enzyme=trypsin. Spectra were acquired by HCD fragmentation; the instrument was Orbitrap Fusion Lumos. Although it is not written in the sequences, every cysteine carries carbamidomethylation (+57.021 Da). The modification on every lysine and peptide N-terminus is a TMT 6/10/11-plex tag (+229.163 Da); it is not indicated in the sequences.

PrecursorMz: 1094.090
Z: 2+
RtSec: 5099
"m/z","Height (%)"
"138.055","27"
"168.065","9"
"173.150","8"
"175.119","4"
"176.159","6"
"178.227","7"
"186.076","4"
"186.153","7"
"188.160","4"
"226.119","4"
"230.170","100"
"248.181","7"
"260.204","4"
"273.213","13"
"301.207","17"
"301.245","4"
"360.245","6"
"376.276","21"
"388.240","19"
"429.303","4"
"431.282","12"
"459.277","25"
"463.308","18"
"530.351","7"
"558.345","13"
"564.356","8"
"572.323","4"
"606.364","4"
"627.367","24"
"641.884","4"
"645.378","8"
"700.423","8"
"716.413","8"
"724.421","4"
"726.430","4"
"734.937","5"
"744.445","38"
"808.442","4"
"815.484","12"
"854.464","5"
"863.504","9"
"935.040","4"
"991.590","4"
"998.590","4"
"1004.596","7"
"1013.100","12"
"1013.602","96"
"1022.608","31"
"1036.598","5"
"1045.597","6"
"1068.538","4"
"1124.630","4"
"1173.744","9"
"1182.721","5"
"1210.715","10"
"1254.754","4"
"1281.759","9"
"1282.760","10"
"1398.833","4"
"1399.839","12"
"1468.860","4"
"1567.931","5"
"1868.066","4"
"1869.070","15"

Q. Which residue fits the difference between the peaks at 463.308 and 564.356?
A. The separation is 101.048, consistent with threonine (T) at residue mass 101.048.

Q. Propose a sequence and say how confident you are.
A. ASAVS[Phospho]PEKAPM[Oxidation]TSK
Confidence: confident

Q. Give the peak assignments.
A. 230.170 is intact tag, 273.213 is a1, 301.207 is b1, 360.245 is a2, 376.276 is y1, 388.240 is b2, 431.282 is a3, 459.277 is b3, 463.308 is y2, 530.351 is a4, 558.345 is b4, 564.356 is y3, 627.367 is b5-H3PO4, 724.421 is b6-H3PO4, 744.445 is y5-CH4SO, 808.442 is y5, 815.484 is y6-CH4SO, 1210.715 is b8-H3PO4, 1281.759 is b9-H3PO4, 1282.760 is b9-H3PO4 iso1, 1398.833 is y9-CH4SO

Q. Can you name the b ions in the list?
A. b1, b2, b3 and b4.

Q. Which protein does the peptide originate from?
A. Treacle protein (Tcof1, O08784), residues 1212 to 1225.

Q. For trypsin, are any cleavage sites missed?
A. 1, namely after K8.

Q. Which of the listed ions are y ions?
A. y1, y2, y3 and y5.